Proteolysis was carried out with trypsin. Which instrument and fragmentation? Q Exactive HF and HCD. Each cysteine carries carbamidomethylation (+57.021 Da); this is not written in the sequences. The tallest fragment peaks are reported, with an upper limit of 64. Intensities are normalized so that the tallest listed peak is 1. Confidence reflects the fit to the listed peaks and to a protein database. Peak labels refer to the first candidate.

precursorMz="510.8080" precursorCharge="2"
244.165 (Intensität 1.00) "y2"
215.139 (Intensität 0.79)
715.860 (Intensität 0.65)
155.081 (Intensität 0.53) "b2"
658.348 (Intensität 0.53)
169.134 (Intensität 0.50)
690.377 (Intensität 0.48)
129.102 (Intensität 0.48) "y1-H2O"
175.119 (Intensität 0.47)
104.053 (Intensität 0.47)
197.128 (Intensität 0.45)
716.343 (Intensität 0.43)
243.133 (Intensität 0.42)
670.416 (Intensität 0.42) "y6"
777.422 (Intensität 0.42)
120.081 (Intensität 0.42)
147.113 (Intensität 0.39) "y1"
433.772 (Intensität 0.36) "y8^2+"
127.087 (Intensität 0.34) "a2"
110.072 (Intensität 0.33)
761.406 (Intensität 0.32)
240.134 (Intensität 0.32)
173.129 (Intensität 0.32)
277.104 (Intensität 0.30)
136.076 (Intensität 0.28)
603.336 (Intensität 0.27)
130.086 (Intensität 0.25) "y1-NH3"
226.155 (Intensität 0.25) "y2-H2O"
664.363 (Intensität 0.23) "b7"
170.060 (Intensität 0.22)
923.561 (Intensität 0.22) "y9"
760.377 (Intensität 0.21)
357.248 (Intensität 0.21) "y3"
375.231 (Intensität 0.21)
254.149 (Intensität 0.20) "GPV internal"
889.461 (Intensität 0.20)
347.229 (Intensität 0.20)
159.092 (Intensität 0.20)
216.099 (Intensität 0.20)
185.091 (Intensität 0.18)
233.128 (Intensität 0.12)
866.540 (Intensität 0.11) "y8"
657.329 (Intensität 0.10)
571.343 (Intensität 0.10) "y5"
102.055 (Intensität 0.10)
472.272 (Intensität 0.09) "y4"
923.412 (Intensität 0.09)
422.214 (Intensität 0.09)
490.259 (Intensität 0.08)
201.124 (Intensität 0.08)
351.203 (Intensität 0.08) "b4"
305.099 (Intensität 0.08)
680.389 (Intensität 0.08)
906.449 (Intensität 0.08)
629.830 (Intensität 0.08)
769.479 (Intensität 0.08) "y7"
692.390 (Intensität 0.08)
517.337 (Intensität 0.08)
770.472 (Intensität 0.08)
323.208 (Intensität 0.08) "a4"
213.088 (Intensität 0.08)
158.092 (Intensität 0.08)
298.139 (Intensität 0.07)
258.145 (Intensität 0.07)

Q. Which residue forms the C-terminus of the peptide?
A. K (lysine).

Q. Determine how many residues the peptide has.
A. The peptide has 10 residues.

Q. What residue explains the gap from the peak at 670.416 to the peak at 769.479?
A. The observed gap, 99.063, agrees with the residue mass of valine (V), 99.068.

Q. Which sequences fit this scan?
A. {"PGPVVVDIPK": 0.99}

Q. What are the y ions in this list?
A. y1, y2, y3, y4, y5, y6, y7, y8 and y9.

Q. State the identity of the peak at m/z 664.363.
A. The peak at m/z 664.363 belongs to b7, i.e. the first 7 residues (PGPVVVD), charge 1+.

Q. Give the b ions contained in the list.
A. b2, b4 and b7.